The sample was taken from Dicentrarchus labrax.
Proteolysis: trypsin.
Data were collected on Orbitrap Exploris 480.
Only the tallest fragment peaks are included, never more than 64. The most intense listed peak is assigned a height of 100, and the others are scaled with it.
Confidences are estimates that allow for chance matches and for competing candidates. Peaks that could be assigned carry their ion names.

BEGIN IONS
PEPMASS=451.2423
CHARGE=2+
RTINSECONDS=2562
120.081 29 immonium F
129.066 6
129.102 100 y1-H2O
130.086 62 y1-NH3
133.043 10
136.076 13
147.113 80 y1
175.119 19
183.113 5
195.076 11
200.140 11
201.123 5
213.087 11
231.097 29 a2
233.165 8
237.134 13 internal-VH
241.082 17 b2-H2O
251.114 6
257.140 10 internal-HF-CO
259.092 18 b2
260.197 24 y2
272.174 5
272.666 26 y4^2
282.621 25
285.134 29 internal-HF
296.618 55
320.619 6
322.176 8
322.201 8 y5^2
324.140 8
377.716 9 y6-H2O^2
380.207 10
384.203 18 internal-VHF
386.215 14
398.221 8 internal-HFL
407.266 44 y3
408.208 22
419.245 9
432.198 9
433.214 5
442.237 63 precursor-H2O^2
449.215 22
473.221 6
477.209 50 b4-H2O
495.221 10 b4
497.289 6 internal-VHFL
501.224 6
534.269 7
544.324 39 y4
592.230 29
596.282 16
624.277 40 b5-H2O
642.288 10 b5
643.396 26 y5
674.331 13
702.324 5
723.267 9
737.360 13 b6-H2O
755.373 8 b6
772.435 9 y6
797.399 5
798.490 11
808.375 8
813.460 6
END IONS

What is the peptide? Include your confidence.
[+42.0106]-SEVHFLK
Assignment confidence: high
Next best: none

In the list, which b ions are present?
b2, b4, b5 and b6.